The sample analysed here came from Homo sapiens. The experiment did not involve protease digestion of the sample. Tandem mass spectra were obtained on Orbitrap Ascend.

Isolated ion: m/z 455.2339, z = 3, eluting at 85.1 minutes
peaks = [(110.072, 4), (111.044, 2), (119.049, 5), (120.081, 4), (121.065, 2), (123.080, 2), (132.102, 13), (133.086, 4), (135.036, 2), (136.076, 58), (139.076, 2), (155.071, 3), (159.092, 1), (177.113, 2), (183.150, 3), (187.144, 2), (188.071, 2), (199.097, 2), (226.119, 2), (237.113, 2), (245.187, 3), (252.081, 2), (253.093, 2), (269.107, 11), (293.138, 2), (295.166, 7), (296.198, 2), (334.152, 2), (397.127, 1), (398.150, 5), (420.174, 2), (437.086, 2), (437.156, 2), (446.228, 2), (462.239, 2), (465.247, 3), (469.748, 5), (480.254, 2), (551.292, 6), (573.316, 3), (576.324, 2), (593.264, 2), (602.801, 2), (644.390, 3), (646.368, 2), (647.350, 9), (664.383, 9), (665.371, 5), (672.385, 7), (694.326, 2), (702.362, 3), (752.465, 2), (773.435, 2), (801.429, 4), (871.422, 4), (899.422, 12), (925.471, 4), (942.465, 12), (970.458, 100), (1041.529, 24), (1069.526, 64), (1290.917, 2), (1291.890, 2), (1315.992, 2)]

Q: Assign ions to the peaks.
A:
m/z 132.102: y1
m/z 295.166: y2
m/z 269.107: b2
m/z 398.150: b3
m/z 899.422: b7
m/z 970.458: b8
m/z 1069.526: b9
m/z 871.422: a7
m/z 942.465: a8
m/z 1041.529: a9
m/z 573.316: int PRTFA
m/z 672.385: int PRTFAV
m/z 110.072: imm(H)
m/z 120.081: imm(F)
m/z 136.076: imm(Y)

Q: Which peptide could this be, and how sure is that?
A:
1. MHEPRTFAVYL (confidence 0.99)

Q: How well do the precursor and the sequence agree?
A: We calculate m/z 455.2324, so the error is +3.2 ppm.

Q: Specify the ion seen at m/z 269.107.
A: The ion observed at m/z 269.107 is b2. It represents the first 2 residues (MH), charge 1+.

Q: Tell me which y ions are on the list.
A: y1 and y2.